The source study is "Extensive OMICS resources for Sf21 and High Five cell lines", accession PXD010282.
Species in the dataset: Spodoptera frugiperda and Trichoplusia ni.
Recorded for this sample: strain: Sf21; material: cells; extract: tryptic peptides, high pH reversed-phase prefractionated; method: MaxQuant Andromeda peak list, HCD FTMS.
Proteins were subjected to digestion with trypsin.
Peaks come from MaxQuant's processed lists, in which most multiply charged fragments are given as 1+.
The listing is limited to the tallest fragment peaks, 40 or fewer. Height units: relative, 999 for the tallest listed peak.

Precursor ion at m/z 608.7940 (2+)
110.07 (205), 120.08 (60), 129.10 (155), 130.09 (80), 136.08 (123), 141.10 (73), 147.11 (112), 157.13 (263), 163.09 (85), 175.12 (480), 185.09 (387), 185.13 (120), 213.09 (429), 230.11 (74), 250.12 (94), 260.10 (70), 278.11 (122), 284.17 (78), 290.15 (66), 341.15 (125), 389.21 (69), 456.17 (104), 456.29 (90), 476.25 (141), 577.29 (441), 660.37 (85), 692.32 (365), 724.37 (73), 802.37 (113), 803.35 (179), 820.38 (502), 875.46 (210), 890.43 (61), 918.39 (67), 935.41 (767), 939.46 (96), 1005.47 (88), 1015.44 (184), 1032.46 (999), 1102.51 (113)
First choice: LAPDQDTSVDR
Match probability: 0.99
Mods: none
Formula: C49H81N15O21
Mass error: +0.2 ppm
Share of listed intensity explained: 73%
Bond coverage: 9 of 10
Neutral mass: 1215.573 Da
Order not fixed by the main ion series: L1-A2
Matched peaks:
- 157.13: a2+
- 175.12: y1+
- 185.09: internal-PD-CO
- 185.13: b2+
- 213.09: internal-PD
- 290.15: y2+
- 341.15: internal-PDQ
- 389.21: y3+
- 456.17: internal-PDQD
- 476.25: y4+
- 577.29: y5+
- 692.32: y6+
- 802.37: y7-H2O+
- 803.35: y7-NH3+
- 820.38: y7+
- 918.39: y8-NH3+
- 935.41: y8+
- 1015.44: y9-NH3+
- 1032.46: y9+